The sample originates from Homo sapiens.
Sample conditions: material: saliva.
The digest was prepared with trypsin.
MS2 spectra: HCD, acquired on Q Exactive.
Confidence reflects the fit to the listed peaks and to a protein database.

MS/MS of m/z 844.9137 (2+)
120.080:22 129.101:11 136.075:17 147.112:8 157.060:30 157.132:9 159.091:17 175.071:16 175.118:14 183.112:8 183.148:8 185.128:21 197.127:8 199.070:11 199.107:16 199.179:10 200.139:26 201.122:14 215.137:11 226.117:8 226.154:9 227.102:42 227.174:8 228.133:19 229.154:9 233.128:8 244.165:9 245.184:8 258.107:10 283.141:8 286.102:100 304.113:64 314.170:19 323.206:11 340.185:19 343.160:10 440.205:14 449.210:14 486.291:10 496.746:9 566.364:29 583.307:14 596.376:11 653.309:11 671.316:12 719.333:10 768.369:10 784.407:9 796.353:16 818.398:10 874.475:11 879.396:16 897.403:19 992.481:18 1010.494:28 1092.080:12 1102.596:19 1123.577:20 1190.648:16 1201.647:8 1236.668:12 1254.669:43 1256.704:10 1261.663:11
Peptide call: SSEMPELTSMHTLLL
Confidence: leaning, 80%
Runners-up: none found
Observed mass: 1687.813 Da
Peaks accounted for:
120.080 22 ?
129.101 11 ?
136.075 17 ?
147.112 8 ?
157.060 30 b2-H2O
157.132 9 ?
159.091 17 ?
175.071 16 b2
175.118 14 ?
183.112 8 ?
183.148 8 ?
185.128 21 ?
197.127 8 ?
199.070 11 ?
199.107 16 ?
199.179 10 ?
200.139 26 ?
201.122 14 ?
215.137 11 ?
226.117 8 ?
226.154 9 ?
227.102 42 ?
227.174 8 y2-H2O
228.133 19 ?
229.154 9 ?
233.128 8 ?
244.165 9 ?
245.184 8 y2
258.107 10 ?
283.141 8 ?
286.102 100 b3-H2O
304.113 64 b3
314.170 19 ?
323.206 11 ?
340.185 19 PEL internal
343.160 10 ?
440.205 14 ?
449.210 14 ?
486.291 10 ?
496.746 9 ?
566.364 29 ?
583.307 14 ?
596.376 11 y5
653.309 11 ?
671.316 12 ?
719.333 10 ?
768.369 10 ?
784.407 9 ?
796.353 16 ?
818.398 10 ?
874.475 11 ?
879.396 16 ?
897.403 19 ?
992.481 18 ?
1010.494 28 ?
1092.080 12 ?
1102.596 19 ?
1123.577 20 ?
1190.648 16 ?
1201.647 8 ?
1236.668 12 y11-H2O
1254.669 43 y11
1256.704 10 ?
1261.663 11 ?